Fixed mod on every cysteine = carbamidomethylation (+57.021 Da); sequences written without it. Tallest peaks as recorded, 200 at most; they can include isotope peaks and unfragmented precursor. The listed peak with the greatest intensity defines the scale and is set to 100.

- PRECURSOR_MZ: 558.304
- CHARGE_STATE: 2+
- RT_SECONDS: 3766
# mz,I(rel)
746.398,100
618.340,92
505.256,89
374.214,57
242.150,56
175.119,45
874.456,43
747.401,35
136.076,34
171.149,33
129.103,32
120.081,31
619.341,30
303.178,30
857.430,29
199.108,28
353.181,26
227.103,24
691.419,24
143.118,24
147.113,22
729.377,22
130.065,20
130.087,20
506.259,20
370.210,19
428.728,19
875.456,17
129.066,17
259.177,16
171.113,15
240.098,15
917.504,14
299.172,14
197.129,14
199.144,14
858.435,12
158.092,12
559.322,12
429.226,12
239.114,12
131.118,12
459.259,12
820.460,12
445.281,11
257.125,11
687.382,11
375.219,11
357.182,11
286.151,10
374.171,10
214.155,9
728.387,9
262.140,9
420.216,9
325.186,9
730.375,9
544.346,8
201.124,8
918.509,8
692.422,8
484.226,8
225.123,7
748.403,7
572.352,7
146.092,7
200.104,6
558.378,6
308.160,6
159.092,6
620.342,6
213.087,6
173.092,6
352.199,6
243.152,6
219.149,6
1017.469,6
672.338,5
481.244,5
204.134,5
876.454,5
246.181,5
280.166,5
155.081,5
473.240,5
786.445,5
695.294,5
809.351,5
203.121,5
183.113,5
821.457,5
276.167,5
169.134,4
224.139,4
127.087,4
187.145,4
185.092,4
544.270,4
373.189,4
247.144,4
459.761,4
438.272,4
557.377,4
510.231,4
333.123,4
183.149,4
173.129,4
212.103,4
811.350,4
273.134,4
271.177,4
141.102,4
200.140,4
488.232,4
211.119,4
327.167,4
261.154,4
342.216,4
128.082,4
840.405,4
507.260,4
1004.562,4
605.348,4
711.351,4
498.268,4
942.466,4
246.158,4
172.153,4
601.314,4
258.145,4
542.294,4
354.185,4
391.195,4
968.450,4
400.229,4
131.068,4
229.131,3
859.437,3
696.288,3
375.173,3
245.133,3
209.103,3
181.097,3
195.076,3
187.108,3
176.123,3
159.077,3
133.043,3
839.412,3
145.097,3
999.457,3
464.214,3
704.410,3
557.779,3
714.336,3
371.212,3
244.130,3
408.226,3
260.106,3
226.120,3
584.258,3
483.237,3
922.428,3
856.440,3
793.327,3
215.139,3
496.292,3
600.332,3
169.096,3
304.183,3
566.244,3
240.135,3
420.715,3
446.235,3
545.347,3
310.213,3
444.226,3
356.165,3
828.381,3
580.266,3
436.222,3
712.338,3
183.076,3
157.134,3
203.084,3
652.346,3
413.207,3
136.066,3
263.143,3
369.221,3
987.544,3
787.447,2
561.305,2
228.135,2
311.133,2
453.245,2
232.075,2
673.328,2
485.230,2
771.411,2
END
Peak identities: 175.119 [y1 +R], 246.158 [y2 +A], 303.178 [y3 +G], 374.214 [y4 +A], 505.256 [y5 +M], 618.340 [y6 +L], 746.398 [y7 +Q], 874.456 [y8 +Q], 987.544 [y9 +L], 129.066 [b2 +AG], 242.150 [b3 +L], 370.210 [b4 +Q], 498.268 [b5 +Q], 158.092 [y1-NH3], 229.131 [y2-NH3], 286.151 [y3-NH3], 488.232 [y5-NH3], 601.314 [y6-NH3], 729.377 [y7-NH3], 857.430 [y8-NH3], 224.139 [b3-H2O], 352.199 [b4-H2O], 353.181 [b4-NH3], 481.244 [b5-NH3], 214.155 [a3], 342.216 [a4], 143.118 [int. GL-CO], 171.113 [int. GL], 200.104 [int. AGA], 203.084 [int. MA], 245.133 [int. LM], 257.125 [int. QQ], 260.106 [int. MAG], 299.172 [int. GLQ], 373.189 [int. QLM], 444.226 [int. QLMA], 176.123 [y1 isotope], 243.152 [b3 isotope], 304.183 [y3 isotope], 354.185 [b4-NH3 isotope], 371.212 [b4 isotope], 375.219 [y4 isotope], 506.259 [y5 isotope], 507.260 [y5 2nd isotope], 619.341 [y6 isotope], 620.342 [y6 2nd isotope], 730.375 [y7-NH3 isotope], 747.401 [y7 isotope], 748.403 [y7 2nd isotope], 858.435 [y8-NH3 isotope], 859.437 [y8-NH3 2nd isotope], 875.456 [y8 isotope], 876.454 [y8 2nd isotope]
Matches:
#1 AGLQQLMAGAR	very strong
Chemical formula: C46H82N16O14S; Calculated monoisotopic mass: 1114.5917 Da; Explained intensity: 50%; Bond coverage: 9 of 10; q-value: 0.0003; Observed mass: 1114.593 Da

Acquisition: Digestion protease: trypsin. The peptide ions were fragmented by HCD; the mass spectrometer was Q Exactive.